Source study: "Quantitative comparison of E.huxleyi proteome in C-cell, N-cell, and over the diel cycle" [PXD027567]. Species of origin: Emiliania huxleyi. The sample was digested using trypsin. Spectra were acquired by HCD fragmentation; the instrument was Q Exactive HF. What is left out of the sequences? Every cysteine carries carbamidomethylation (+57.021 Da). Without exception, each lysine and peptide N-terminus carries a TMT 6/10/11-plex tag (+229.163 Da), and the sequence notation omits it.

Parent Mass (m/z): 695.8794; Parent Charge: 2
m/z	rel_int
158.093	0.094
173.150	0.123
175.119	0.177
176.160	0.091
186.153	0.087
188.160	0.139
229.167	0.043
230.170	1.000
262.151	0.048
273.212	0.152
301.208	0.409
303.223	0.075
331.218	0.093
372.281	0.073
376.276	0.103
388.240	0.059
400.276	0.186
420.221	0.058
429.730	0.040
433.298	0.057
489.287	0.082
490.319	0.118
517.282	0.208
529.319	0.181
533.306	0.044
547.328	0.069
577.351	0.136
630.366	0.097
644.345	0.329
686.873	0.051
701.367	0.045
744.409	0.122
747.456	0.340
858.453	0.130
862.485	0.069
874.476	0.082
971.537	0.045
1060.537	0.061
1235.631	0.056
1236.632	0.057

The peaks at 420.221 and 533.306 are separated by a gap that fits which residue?
A gap of 113.085 fits leucine or isoleucine (L/I), residue mass 113.084.

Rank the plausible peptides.
  TGELNNLGTSR | 99%

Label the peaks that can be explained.
230.170 (whole tag), 517.282 (b3), 175.119 (y1), 858.453 (b6), 744.409 (b5), 630.366 (b4), 158.093 (y1-NH3), 331.218 (b1), 489.287 (a3), 874.476 (y8), 303.223 (a1), 1060.537 (y10), 388.240 (b2), 420.221 (y4), 686.873 (precursor-H2O^2), 262.151 (y2), 971.537 (b7), 533.306 (y5)

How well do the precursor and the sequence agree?
Compared with the calculated m/z (695.8780), the error amounts to +2.0 ppm.

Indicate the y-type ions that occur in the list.
y1, y2, y4, y5, y8 and y10.

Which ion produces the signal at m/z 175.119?
m/z 175.119, ion y1, the last residue (R), charge 1+.